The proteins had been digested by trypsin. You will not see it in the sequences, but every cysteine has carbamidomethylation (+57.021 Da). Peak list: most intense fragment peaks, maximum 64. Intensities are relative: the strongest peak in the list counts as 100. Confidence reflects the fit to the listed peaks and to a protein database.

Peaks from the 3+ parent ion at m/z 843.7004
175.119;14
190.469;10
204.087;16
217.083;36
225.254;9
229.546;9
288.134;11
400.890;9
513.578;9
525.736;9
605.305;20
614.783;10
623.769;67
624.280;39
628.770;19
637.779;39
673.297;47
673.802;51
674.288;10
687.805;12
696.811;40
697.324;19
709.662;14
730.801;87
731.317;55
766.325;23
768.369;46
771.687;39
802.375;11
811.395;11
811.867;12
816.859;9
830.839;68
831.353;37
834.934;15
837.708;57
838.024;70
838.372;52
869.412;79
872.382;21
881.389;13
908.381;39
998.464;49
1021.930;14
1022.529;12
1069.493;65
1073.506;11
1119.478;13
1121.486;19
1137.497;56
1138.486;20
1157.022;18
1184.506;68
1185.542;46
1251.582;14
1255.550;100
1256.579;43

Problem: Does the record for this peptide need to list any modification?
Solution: None to report.

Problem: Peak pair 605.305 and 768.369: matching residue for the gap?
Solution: A gap of 163.064 fits tyrosine (Y), residue mass 163.063.

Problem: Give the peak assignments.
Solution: 175.119 y1 | 217.083 b2 | 605.305 y5 | 628.770 b11-H2O²⁺ | 637.779 b11²⁺ | 673.297 b12²⁺ | 673.802 b12²⁺ iso1 | 687.805 y12-H2O²⁺ | 696.811 y12²⁺ | 730.801 b13²⁺ | 766.325 b14²⁺ | 768.369 y6 | 830.839 b15²⁺ | 837.708 prec-H2O³⁺ | 838.024 prec-NH3³⁺ | 869.412 y7 | 908.381 b8 | 998.464 y8 | 1069.493 y9 | 1119.478 b10-H2O | 1121.486 y19²⁺ | 1137.497 b10 | 1157.022 y20²⁺ | 1184.506 y10 | 1255.550 y11

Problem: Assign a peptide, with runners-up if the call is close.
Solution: SEADAYRDQTHADAETYSQNTR
Conf.: near certain
Also possible: nothing close